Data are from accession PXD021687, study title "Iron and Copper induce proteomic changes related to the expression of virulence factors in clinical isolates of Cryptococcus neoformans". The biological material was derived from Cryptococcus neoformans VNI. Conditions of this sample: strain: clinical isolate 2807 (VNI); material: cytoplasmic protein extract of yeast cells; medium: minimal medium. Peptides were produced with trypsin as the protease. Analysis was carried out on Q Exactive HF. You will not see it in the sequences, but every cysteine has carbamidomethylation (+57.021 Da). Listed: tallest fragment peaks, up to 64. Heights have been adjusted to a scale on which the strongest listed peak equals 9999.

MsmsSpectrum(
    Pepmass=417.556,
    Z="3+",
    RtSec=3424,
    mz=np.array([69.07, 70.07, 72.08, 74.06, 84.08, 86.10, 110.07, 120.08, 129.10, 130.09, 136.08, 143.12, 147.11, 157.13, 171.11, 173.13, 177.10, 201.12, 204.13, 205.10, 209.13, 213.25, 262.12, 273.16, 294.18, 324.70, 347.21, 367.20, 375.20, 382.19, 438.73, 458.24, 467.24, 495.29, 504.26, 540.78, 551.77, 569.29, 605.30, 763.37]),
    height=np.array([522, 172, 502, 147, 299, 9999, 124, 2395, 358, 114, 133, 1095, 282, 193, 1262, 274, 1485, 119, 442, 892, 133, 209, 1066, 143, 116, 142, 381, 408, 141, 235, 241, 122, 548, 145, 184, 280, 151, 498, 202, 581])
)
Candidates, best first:
- IGFGLGTTHYGK (near certain)
Elemental formula: C58H87N15O16
Monoisotopic mass: 1249.6455 Da
Bond coverage: 10 of 11
From protein: Aldose reductase (CNAG_05521, J9VWX4)
Species: Cryptococcus neoformans
Explained peaks:
mz,ion
74.06,y1^2+
84.08,immonium K-NH3
86.10,immonium L/I
110.07,immonium H
120.08,immonium F
129.10,y1-H2O
130.09,y1-NH3
136.08,immonium Y
143.12,a2
147.11,y1
171.11,b2
177.10,int GF-CO
204.13,y2
205.10,int GF
262.12,int GFG
347.21,a4
367.20,y3
375.20,b4
382.19,y7^2+
438.73,y8^2+
458.24,y9-H2O^2+
467.24,y9^2+
504.26,y4
540.78,y10^2+
569.29,y11^2+
605.30,y5
763.37,y7